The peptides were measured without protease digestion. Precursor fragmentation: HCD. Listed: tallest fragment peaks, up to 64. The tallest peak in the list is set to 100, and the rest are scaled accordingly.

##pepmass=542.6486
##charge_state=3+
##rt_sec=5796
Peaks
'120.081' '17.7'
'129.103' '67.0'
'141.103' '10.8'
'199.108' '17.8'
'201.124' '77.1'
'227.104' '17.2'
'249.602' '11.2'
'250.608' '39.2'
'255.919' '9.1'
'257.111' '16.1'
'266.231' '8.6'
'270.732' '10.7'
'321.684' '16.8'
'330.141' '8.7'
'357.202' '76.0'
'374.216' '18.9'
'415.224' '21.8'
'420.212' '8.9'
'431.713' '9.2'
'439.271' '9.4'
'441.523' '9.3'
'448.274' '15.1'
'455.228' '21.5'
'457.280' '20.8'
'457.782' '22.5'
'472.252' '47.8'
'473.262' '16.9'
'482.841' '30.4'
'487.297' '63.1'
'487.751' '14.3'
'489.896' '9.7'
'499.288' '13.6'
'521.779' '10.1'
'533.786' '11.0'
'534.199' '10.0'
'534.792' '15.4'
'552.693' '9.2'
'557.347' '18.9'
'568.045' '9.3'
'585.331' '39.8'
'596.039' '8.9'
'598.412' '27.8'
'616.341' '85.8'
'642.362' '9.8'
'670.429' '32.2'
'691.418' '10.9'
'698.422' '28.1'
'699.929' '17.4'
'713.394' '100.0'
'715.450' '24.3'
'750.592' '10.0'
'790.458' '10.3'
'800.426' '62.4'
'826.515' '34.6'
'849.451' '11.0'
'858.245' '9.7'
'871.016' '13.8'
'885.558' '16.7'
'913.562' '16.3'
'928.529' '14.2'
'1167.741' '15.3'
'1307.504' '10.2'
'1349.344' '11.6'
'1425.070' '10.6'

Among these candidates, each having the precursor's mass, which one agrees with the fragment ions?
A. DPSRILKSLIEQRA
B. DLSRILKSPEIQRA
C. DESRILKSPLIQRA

Answer B: DLSRILKSPEIQRA. Match counts for b and y ions: 2 for A, 12 for B and 2 for C.

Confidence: almost certain, 99%
Ions assigned: 199.108 [int. PE-28], 201.124 [a2], 227.104 [int. PE], 357.202 [y6(2+)], 374.216 [y3], 448.274 [b8-18(2+)], 455.228 [b4-17], 457.280 [b8(2+)], 457.782 [b8(2+) iso1], 472.252 [b4], 487.297 [y4], 585.331 [b5], 616.341 [y5], 670.429 [a6], 698.422 [b6], 713.394 [y6], 800.426 [y7], 826.515 [b7], 928.529 [y8]